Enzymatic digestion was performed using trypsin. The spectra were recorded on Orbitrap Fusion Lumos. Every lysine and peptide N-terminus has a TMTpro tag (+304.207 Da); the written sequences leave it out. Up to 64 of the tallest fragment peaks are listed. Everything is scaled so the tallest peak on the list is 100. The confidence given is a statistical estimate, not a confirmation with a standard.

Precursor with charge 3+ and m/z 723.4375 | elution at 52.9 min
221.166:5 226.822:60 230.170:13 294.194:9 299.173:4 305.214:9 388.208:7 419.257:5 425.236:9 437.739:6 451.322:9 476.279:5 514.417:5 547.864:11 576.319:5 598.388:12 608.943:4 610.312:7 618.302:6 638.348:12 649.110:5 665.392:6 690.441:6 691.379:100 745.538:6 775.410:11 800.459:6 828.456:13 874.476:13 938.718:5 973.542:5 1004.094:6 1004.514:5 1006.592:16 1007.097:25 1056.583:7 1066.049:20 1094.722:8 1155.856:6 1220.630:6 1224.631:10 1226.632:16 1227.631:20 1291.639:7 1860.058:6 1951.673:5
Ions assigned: b5 at 874.476, y5^2 at 598.388, b3 at 638.348, b4 at 775.410, y4^2 at 547.864, y1 at 451.322, intact tag at 305.214, y4 at 1094.722, b4^2 at 388.208, b7-18 at 1056.583, b5^2 at 437.739, b6 at 973.542
Peptide call: EGFHVVTPNKK
Conf.: high
Alternatives: nothing close
Formula: C81[13C]21H165N19[15N]6O25
Precursor mass error: -1.3 ppm
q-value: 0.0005
Neutral mass: 2167.291 Da